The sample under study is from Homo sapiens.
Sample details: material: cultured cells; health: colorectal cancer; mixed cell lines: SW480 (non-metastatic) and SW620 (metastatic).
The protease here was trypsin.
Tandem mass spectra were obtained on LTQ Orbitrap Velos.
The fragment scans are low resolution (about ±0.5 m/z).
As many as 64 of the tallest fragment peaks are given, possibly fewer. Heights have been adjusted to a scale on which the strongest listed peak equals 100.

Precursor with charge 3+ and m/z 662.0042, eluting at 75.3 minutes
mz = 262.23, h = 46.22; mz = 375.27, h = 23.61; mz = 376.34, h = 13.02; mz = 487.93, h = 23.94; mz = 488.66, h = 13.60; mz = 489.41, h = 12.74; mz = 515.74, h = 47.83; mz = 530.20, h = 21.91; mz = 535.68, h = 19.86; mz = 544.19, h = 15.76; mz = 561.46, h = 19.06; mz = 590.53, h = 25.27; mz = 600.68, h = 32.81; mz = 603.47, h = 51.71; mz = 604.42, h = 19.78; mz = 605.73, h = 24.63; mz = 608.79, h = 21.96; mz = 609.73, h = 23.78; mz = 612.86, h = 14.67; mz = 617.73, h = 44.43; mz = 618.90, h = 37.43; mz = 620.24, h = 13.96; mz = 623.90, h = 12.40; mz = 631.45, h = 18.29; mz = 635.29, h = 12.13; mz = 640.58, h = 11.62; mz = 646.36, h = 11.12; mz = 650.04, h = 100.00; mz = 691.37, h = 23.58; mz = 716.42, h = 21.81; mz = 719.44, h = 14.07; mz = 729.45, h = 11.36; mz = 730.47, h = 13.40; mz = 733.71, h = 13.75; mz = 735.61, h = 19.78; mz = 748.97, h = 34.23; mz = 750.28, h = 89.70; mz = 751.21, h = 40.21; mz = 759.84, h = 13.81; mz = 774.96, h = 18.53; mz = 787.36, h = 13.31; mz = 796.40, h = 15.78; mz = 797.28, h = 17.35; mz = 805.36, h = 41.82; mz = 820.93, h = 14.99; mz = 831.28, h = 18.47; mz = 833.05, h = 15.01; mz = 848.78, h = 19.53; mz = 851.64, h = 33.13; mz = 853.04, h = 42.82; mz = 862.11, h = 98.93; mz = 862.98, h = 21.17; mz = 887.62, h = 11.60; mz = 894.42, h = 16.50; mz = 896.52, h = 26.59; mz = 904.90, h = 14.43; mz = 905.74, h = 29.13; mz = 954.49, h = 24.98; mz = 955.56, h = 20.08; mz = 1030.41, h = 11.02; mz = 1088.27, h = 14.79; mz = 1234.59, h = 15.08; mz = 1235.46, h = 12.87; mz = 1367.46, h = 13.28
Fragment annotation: {"y2 +SR": 262.23, "y3 +L": 375.27, "y5 +DL": 603.47, "y6 +F": 750.28, "y8 +GF": 954.49, "y13++": 735.61, "b7": 729.45, "b10 +GDE": 1030.41, "b10++": 515.74, "b11++ +G": 544.19, "b12 +F": 1234.59, "b12++": 617.73, "b13++ +F": 691.37, "b14++ +D": 748.97, "b15++ +L": 805.36, "b16++ +L": 862.11, "b17++ +S": 905.74, "b12-H2O++": 608.79, "b15-H2O++": 796.40, "b16-H2O++": 853.04, "b17-H2O++": 896.52, "y5 13C": 604.42, "y6 13C": 751.21, "b12 13C": 1235.46}
Assignment: KISADTIGDEGFFDLLSR - 90%
Mods: none; Chemical formula: C88H138N22O30; Theoretical neutral mass: 1982.9949 Da; Error: -2.1 ppm; Matched intensity: 50%; Source protein: G-protein-signaling modulator 2 (GPSM2, P81274); Residues: 481-498; Residues whose order the peaks leave open: K1-D5, T6-I7, G8-E10